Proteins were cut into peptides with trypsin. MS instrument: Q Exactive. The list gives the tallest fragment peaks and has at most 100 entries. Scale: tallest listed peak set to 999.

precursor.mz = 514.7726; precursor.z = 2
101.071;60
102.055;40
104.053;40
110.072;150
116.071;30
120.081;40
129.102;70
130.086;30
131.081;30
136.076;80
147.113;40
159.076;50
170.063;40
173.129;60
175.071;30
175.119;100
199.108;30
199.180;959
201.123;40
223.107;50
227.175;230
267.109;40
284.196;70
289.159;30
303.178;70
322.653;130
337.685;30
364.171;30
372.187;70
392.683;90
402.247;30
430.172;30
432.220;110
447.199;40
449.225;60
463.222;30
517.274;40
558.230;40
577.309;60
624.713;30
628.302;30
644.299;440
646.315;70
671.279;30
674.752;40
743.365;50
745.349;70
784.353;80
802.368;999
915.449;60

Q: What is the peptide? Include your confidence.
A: LIGTPDEQR - 0.99

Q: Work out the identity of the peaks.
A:
ion	m/z
immonium Q	101.071
immonium E	102.055
GT-CO internal	131.081
GT internal	159.076
y1	175.119
TP internal	199.108
a2	199.180
b2	227.175
b3	284.196
y2	303.178
y5++	322.653
y6-H2O++	364.171
y7-H2O++	392.683
y3	432.220
y8-H2O++	449.225
y5	644.299
y6	745.349
y7-H2O	784.353
y7	802.368
y8	915.449

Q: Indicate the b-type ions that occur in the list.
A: b2 and b3.

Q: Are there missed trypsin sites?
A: No missed sites.